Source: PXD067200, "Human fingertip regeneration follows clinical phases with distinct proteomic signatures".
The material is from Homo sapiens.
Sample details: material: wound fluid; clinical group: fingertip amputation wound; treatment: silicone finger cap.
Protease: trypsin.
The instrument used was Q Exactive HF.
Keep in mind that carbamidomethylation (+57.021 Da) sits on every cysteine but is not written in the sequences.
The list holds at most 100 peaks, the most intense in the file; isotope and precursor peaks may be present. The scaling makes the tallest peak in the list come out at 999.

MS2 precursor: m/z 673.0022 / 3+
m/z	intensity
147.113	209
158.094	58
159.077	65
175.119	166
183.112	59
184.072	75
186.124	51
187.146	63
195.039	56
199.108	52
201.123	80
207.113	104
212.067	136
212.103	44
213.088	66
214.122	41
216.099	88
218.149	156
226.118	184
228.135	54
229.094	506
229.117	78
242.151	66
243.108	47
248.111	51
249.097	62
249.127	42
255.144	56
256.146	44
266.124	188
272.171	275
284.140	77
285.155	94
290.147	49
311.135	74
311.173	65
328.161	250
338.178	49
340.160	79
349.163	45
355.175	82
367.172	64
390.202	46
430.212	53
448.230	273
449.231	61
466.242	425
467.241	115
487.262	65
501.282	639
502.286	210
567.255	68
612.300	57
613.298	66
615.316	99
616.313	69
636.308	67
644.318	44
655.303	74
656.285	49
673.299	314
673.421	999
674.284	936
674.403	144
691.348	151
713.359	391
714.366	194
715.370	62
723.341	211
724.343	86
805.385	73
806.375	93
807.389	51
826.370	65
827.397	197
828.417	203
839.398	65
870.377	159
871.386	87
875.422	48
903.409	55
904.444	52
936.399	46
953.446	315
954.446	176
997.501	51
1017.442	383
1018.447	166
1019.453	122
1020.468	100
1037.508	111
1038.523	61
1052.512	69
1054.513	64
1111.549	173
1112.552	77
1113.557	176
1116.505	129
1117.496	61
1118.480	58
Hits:
1. HQTVPQNTGGK[Acetyl]NPDPWAK, probability 90%
Formula: C88H133N27O28; Calculated monoisotopic mass: 2015.9813 Da; Precursor error: +1.7 ppm; Intensity explained: 34%; Cleavages seen: 14 of 17; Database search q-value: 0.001; Order not fixed by the main ion series: H1-Q2, P5-Q6, P13-D14
Fragment annotation: y4 (501.282), b4 (466.242), y6 (713.359), b4-H2O (448.230), y4 M+1 (502.286), y1 (147.113), y7 (827.397), y6 M+1 (714.366), b2 (266.124), y10 (1111.549), y2 (218.149), b6 (691.348), b4 M+1 (467.241), y9-NH3 (1037.508), GGK[Acetyl] internal (285.155), TGG internal (216.099), PWA internal (355.175), y2-NH3 (201.123), PQN internal (340.160), y10 M+1 (1112.552), y12-NH3^2 (655.303), b7 (805.385), PDPWA internal (567.255), b3 (367.172), y9 (1054.513), y6 M+2 (715.370), b2-NH3 (249.097), b4-H2O M+1 (449.231), b2-H2O (248.111), b15^2 (807.389), y8 (997.501), b3-H2O (349.163)